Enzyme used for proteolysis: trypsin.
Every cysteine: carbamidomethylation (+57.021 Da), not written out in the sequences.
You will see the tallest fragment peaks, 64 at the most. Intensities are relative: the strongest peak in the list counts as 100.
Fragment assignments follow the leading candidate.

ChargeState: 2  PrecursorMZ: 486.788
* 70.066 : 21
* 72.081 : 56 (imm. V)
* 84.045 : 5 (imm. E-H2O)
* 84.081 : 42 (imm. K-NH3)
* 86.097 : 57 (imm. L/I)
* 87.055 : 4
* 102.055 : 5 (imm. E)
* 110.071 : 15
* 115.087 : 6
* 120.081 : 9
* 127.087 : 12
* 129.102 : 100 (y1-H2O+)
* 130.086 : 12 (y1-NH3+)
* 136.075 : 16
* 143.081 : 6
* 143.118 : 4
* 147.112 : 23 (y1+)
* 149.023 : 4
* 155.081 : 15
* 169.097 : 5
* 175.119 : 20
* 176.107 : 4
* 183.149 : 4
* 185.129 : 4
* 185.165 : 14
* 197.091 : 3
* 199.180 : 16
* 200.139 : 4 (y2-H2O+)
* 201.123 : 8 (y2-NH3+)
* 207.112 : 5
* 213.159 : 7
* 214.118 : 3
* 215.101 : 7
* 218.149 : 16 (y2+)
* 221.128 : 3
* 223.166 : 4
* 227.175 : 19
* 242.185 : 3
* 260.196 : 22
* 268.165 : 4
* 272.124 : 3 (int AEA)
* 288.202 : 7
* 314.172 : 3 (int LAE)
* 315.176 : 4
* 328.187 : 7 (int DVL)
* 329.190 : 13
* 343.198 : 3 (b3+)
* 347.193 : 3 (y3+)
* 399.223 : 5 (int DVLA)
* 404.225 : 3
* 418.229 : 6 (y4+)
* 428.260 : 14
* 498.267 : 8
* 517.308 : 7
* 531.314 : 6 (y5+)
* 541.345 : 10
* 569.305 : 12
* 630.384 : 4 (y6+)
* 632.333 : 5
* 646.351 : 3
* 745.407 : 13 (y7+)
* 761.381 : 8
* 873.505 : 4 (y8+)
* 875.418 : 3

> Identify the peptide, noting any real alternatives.
VKDVLAEAK (secure, 99%)

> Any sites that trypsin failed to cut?
1 altogether: after K2.

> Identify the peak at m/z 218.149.
The peak at m/z 218.149 is y2+: the last 2 residues (AK), charge 1+.